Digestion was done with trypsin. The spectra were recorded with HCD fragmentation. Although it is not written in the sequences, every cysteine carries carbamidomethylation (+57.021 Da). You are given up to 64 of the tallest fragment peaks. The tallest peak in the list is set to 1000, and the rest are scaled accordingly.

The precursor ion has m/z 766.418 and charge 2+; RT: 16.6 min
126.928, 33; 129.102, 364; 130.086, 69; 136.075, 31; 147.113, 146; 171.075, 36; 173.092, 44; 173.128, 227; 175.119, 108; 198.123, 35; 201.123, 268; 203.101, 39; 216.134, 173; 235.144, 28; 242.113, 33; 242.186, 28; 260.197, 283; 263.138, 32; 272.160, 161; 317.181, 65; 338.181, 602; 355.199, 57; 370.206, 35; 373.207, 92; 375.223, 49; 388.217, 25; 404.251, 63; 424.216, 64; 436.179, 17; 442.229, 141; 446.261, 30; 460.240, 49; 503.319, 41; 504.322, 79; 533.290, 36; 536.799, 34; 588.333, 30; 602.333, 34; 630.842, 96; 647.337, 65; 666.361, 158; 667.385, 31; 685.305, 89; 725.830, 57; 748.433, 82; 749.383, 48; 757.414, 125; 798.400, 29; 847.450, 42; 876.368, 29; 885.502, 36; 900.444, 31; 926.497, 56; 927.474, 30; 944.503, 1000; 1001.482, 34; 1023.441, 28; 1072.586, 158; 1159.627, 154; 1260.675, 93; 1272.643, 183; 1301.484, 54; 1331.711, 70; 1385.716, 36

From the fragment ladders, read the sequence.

From precursor m/z 766.418 and charge 2+, the neutral mass comes to 1530.821 Da.

Reading the y ions from the C-terminus, with water plus a proton (19.018) as the start:
y1 147.113: +128.095 = K
y2 260.197: +113.084 = L/I
y3 375.223: +115.026 = D
y4 446.261: +71.038 = A
y5 533.290: +87.029 = S
y6 647.337: +114.047 = N
y8 847.450: +200.113 = a gap consistent with L/I + S, or T + V
y9 944.503: +97.053 = P
y11 1159.627: +215.124 = a gap consistent with K + S
y12 1260.675: +101.048 = T
y13 1331.711: +71.036 = A
The gap from the last y ion to the whole peptide (MH+) is 200.12, which corresponds to a gap consistent with L/I + S, or T + V

The b-ion series, read from the N-terminus, with a start of 1.007 (one proton):
b2 201.123: +200.116 = a gap consistent with L/I + S, or T + V
b3 272.160: +71.037 = A
b4 373.207: +101.047 = T
b5 460.240: +87.033 = S
b6 588.333: +128.093 = K
b(n) 885.502: +297.169 = residues not identified by this step
b(n) 1272.643: +387.141 = residues not identified by this step
b(n) 1385.716: +113.073 = L/I
From the final b ion to the whole peptide (MH+ minus water): 128.10 = K

Reading, N- to C-terminus: [200.116 Da]ATSKP[200.113 Da]NSADLK (unresolved stretches are given as masses). L stands for leucine or isoleucine, which have the same mass.

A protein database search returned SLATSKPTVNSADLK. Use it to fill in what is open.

200.116 Da is SL, whose residues add up to 200.116.
200.113 Da is TV, whose residues add up to 200.116.
Whole peptide: calculated 1530.825 Da, measured 1530.821.

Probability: 0.99
Assignments:
m/z 129.102: y1-H2O
m/z 130.086: y1-NH3
m/z 147.113: y1
m/z 173.092: int. AT
m/z 173.128: a2
m/z 198.123: int. SK-H2O
m/z 201.123: b2
m/z 216.134: int. SK
m/z 242.186: y2-H2O
m/z 260.197: y2
m/z 272.160: b3
m/z 317.181: int. TSK
m/z 355.199: b4-H2O
m/z 373.207: b4
m/z 375.223: y3
m/z 388.217: int. ATSK
m/z 442.229: b5-H2O
m/z 446.261: y4
m/z 460.240: b5
m/z 533.290: y5
m/z 536.799: y10++
m/z 588.333: b6
m/z 630.842: y12++
m/z 647.337: y6
m/z 666.361: y13++
m/z 757.414: p-H2O++
m/z 847.450: y8
m/z 885.502: b9
m/z 926.497: y9-H2O
m/z 927.474: y9-NH3
m/z 944.503: y9
m/z 1159.627: y11
m/z 1260.675: y12
m/z 1272.643: b13
m/z 1331.711: y13
m/z 1385.716: b14